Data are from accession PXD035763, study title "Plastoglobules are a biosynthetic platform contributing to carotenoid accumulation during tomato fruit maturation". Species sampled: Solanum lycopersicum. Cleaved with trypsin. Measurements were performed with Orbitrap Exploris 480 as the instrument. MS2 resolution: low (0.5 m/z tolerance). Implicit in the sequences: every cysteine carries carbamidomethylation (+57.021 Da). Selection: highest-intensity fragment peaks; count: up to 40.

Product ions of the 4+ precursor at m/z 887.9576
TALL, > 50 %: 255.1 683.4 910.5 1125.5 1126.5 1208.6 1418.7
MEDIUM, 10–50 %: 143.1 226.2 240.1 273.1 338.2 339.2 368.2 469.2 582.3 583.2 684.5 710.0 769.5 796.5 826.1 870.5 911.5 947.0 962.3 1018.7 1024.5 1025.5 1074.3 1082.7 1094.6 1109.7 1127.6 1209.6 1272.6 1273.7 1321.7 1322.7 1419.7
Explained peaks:
1125.5: y9 or b11
683.4: y5
910.5: y7
255.1: b3-H2O
796.5: y6
582.3: y4
273.1: b3
1272.6: y10
1024.5: y8
368.2: b4-H2O
684.5: y5 iso1
338.2: y2
469.2: y3
1082.7: b20++
911.5: y7 iso1
962.3: b18++
1273.7: y10 iso1
1018.7: b19++
1074.3: b20-NH3++
Call: NGTIIDLGHFGKDVETPQLQIM(ox)TNNLTLMYR
Estimated confidence: 0.55
Runners-up: NGTIIDLGHFGKEVDTPQLQIM(ox)TNNLTLMYR (confidence 0.30)
Another sequence also explains some of the peaks.
Observed mass: 3547.801 Da